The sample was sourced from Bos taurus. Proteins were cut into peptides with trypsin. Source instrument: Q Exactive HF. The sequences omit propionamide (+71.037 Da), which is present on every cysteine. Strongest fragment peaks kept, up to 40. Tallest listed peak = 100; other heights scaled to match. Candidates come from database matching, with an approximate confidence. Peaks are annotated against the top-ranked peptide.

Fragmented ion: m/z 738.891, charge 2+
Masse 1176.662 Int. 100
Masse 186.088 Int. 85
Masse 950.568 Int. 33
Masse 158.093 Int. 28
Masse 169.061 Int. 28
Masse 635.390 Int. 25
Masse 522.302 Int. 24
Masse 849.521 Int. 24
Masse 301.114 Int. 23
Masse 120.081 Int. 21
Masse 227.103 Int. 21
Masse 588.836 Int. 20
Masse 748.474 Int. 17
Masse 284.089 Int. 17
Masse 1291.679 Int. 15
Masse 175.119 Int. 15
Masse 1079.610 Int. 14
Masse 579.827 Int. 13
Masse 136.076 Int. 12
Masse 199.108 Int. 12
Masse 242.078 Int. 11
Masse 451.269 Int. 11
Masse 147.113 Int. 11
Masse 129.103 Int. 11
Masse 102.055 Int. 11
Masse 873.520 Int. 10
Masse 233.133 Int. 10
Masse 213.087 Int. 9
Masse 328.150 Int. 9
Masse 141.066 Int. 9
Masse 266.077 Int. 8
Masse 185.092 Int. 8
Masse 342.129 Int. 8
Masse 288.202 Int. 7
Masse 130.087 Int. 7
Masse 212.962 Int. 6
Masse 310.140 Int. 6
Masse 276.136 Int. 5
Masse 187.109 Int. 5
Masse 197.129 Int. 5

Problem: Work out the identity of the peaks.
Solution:
175.12  y(1) +R
288.20  y(2) +L
451.27  y(3) +Y
522.30  y(4) +A
635.39  y(5) +L
748.47  y(6) +L
849.52  y(7) +T
950.57  y(8) +T
1079.61  y(9) +E
1176.66  y(10) +P
588.84  y(10)^2
1291.68  y(11) +D
186.09  b(2) +NA
301.11  b(3) +D
579.83  y(10)-H2O^2
169.06  b(2)-NH3
284.09  b(3)-NH3
158.09  a(2)
185.09  internal DP-CO
199.11  internal PE-CO
213.09  internal DP
227.10  internal PE
310.14  internal PET-H2O
328.15  internal PET
342.13  internal DPE
102.06  imm. E
136.08  imm. Y

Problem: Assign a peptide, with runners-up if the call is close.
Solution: NADPETTLLAYLR (firm, 99%)

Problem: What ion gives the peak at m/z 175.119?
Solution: The signal at m/z 175.119 corresponds to y(1), namely the last residue (R), charge 1+.

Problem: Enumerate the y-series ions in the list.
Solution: y1, y2, y3, y4, y5, y6, y7, y8, y9, y10 and y11.

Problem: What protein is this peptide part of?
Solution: Xanthine dehydrogenase/oxidase (XDH, P80457), residues 19 to 31.